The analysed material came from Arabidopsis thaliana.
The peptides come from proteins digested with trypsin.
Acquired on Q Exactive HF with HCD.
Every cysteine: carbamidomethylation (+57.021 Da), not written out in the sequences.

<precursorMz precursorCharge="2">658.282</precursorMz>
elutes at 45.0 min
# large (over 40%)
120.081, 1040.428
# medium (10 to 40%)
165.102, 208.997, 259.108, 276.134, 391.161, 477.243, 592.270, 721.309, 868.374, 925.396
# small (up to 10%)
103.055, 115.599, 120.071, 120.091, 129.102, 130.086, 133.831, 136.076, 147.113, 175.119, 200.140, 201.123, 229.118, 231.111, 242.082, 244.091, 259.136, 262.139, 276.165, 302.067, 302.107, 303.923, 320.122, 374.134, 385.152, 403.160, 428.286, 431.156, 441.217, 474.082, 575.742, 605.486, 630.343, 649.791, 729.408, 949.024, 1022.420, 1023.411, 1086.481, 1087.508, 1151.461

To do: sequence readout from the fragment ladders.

Charge 2+ and m/z 658.282 put the neutral mass of the precursor at 1314.549 Da.

y ions, from the C-terminus, starting at water plus a proton (19.018):
y1 175.119: +156.101 = R
y2 276.165: +101.046 = T
y4 477.243: +201.078 = a gap (could be N + S, in either order)
y5 592.270: +115.027 = D
y6 721.309: +129.039 = E
y7 868.374: +147.065 = F
y8 925.396: +57.022 = G
y9 1040.428: +115.032 = D
From: last y ion; to: whole peptide (MH+); difference: 275.13 = a gap (could be F + Q, or K + M(+15.99), in either order)

Here is the b series, read from the N-terminus and starting from a proton (1.007):
b2 276.134: +275.127 = a gap (could be F + Q, or K + M(+15.99), in either order)
b3 391.161: +115.027 = D

Reading, N- to C-terminus: {275.127}DGFED{201.078}TR (unresolved stretches are given as masses).

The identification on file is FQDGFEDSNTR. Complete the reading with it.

FQ weighs 275.127, for the gap of 275.127.
SN weighs 201.075, for the gap of 201.078.
Peptide mass: 1314.548 Da (calculated).

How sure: 0.99
Assigned peaks:
175.12  y(1)+
276.17  y(2)+
477.24  y(4)+
592.27  y(5)+
721.31  y(6)+
868.37  y(7)+
925.40  y(8)+
1040.43  y(9)+
276.13  b(2)+
391.16  b(3)+
259.14  y(2)-NH3+
1022.42  y(9)-H2O+
1023.41  y(9)-NH3+
1151.46  y(10)-NH3+
575.74  y(10)-H2O++
259.11  b(2)-NH3+
374.13  b(3)-NH3+
431.16  b(4)-NH3+
244.09  internal QD
320.12  internal DGF
120.08  F immonium